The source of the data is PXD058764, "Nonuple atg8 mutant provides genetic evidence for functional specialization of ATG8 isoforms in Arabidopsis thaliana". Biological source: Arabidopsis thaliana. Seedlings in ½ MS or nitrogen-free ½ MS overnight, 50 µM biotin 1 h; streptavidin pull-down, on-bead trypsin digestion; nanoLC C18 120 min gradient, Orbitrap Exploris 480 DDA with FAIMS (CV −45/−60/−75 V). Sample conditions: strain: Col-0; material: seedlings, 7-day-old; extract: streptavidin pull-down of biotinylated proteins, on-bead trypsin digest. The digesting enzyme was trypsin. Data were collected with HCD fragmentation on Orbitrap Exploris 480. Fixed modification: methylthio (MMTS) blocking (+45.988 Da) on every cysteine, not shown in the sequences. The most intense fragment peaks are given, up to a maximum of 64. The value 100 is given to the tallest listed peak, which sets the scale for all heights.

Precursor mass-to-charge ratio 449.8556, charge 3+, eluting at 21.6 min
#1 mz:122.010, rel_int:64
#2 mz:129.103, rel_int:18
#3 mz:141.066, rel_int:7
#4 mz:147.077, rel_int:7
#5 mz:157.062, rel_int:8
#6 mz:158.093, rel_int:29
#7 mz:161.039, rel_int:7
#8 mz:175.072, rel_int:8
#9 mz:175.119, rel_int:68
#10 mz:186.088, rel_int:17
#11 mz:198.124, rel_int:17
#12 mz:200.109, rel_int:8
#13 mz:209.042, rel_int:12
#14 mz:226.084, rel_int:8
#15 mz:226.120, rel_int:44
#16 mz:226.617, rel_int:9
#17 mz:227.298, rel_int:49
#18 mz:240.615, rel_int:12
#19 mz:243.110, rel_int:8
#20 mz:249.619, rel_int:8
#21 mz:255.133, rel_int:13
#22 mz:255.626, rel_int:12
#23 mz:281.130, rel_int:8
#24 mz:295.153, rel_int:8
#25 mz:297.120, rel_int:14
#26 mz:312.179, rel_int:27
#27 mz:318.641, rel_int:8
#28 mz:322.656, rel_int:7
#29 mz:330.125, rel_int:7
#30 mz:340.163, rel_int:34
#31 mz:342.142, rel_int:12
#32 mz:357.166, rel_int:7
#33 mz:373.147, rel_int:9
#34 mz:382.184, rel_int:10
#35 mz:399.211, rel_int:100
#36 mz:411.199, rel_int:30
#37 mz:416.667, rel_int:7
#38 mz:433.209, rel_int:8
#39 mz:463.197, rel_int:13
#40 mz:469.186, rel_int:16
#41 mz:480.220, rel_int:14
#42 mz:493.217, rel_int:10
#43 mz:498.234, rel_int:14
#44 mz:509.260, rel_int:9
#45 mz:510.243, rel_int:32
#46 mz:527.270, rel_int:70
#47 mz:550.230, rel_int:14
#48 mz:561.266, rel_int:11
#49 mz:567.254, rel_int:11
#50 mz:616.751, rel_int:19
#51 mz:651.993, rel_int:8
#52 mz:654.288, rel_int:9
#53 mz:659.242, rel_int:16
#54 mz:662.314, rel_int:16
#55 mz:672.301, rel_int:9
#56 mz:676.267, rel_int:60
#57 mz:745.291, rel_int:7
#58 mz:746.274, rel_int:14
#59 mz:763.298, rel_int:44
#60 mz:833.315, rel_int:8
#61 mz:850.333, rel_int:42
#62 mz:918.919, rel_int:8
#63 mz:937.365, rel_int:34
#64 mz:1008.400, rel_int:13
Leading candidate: PQNASSSCQSHR (99%)
Modified residues: only the fixed ones | Calculated monoisotopic mass: 1346.5456 Da | Precursor error: -0.4 ppm | Matched intensity: 72% | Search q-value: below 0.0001 | Protein match: Filaggrin-2 (FLG2, Q5D862) | Residues: 291-302 | Taxon: Homo sapiens | Residues whose order the peaks leave open: P1-Q2
Assigned peaks:
  175.119 y1+
  312.179 y2+
  399.211 y3+
  200.109 y3++
  527.270 y4+
  676.267 y5+
  763.298 y6+
  850.333 y7+
  937.365 y8+
  469.186 y8++
  1008.400 y9+
  226.120 b2+
  340.163 b3+
  411.199 b4+
  498.234 b5+
  672.301 b7+
  158.093 y1-NH3+
  295.153 y2-NH3+
  382.184 y3-NH3+
  509.260 y4-H2O+
  510.243 y4-NH3+
  255.133 y4-H2O++
  255.626 y4-NH3++
  659.242 y5-NH3+
  330.125 y5-NH3++
  745.291 y6-H2O+
  746.274 y6-NH3+
  373.147 y6-H2O++
  416.667 y7-H2O++
  616.751 y11-H2O++
  480.220 b5-H2O+
  567.254 b6-H2O+
  654.288 b7-H2O+
  198.124 a2+
  147.077 internal-SS-CO
  157.062 internal-SS-H2O
  175.072 internal-SS
  186.088 internal-NA
  243.110 internal-QN